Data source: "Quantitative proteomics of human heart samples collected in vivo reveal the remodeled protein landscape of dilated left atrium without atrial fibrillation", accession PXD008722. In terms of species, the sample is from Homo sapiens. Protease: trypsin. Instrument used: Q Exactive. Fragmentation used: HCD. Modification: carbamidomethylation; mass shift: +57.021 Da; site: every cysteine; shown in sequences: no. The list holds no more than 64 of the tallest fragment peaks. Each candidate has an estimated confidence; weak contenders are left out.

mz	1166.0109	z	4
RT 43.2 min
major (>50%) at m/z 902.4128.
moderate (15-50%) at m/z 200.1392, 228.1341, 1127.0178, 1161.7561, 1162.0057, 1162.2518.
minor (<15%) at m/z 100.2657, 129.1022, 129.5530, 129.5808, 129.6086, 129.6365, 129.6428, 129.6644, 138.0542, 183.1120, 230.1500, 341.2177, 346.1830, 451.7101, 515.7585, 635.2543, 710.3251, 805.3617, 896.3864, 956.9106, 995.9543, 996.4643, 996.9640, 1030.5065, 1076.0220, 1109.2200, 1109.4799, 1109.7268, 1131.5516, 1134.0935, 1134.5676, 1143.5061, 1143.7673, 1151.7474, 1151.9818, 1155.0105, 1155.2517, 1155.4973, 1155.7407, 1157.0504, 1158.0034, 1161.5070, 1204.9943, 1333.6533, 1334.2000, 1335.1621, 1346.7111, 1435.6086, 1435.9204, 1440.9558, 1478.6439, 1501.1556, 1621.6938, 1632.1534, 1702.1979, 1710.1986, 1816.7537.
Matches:
1) NLIGTYMCICGPGYQRRPDGEGCVDENECQTKPGICENGR (probable)
Modified residues: only the fixed ones
Calculated monoisotopic mass: 4660.0080 Da
Error: +1.4 ppm
Intensity explained: 63%
Backbone bonds with an ion: 11 of 39
From protein: Fibrillin-1 (FBN1, P35555)
Location: 2267-2306
Precursor neutral mass: 4660.014 Da
Fragment ions:
* 200.1392 = a2
* 228.1341 = b2
* 230.1500 = internal TK
* 341.2177 = b3
* 346.1830 = y3
* 451.7101 = y8++
* 515.7585 = y9++
* 635.2543 = y5
* 710.3251 = y12++
* 805.3617 = y7
* 896.3864 = y15++
* 902.4128 = y8
* 1030.5065 = y9
* 1109.2200 = y38++++
* 1109.4799 = y38++++ 13C
* 1109.7268 = y38++++ 13C2
* 1127.0178 = b19++
* 1131.5516 = y10
* 1161.5070 = parent-H2O++++
* 1161.7561 = parent-NH3++++
* 1162.0057 = parent-NH3++++ 13C
* 1162.2518 = parent-NH3++++ 13C2
* 1204.9943 = y21++
* 1478.6439 = y38+++
* 1621.6938 = b28++